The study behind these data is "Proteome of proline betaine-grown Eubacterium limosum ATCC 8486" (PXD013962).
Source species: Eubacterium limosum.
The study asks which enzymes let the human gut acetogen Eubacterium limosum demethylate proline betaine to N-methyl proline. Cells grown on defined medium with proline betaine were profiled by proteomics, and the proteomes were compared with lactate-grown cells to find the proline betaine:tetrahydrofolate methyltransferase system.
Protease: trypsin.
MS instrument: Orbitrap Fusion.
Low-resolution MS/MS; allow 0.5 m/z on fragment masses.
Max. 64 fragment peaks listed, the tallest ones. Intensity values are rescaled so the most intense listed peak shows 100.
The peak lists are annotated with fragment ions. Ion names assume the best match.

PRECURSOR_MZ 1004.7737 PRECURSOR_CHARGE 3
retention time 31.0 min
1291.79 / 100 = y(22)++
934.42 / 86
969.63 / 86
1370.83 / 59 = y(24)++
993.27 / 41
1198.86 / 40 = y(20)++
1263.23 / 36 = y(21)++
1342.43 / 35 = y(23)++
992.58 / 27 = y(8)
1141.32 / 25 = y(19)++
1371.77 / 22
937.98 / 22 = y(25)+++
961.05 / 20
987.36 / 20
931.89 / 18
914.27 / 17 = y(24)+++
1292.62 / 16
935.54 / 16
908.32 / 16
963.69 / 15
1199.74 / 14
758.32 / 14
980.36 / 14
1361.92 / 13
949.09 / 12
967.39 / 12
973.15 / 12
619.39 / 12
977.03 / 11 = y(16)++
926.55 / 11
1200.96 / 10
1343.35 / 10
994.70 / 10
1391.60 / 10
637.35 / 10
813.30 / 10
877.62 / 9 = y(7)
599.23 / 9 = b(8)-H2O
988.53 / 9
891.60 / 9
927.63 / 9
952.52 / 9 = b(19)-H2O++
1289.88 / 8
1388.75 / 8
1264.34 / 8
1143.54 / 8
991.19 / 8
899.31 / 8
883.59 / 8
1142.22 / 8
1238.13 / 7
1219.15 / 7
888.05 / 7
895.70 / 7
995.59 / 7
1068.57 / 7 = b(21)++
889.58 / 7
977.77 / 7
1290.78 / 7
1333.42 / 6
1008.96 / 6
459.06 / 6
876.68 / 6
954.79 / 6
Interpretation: GGSAGTGEDDNVVEVEYEIVDDEDDQKK, highly likely, 90%
PTMs: none
Formula: C123H190N32O56
Precursor error: -0.4 ppm
Protein match: PspC domain-containing protein (B2M23_13155, A0AAC9QVC0)
Species: Eubacterium limosum
Observed mass: 3011.299 Da